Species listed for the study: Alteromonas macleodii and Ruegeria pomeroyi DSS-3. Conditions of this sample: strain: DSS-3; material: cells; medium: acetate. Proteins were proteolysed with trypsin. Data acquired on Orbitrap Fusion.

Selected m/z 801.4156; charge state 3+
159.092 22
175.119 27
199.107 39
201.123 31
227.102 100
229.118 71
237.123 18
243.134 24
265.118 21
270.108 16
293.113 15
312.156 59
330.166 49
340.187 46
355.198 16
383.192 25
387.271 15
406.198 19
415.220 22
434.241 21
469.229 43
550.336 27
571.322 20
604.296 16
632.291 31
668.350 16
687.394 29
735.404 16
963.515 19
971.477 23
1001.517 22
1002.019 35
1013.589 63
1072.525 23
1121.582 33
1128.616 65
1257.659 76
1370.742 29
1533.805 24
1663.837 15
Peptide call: IDTAPEIEYIEN[Deamidated]GGVLHYVLR (99%)
Chemical formula: C109H168N26O35; Intensity explained: 77%; Taxon: Ruegeria pomeroyi; Neutral mass: 2401.225 Da
Peak labels: 175.119 [y1], 199.107 [internal PE-CO], 201.123 [a2], 227.102 [internal PE], 229.118 [b2], 243.134 [internal EI], 265.118 [internal EY-CO], 293.113 [internal EY], 312.156 [b3-H2O], 330.166 [b3], 340.187 [internal PEI], 383.192 [b4-H2O], 387.271 [y3], 406.198 [internal IEY], 469.229 [internal PEIE], 550.336 [y4], 632.291 [internal PEIEY], 687.394 [y5], 1001.517 [y17(2+)], 1002.019 [y17(2+) iso1], 1013.589 [y9], 1128.616 [y10], 1257.659 [y11], 1370.742 [y12], 1533.805 [y13]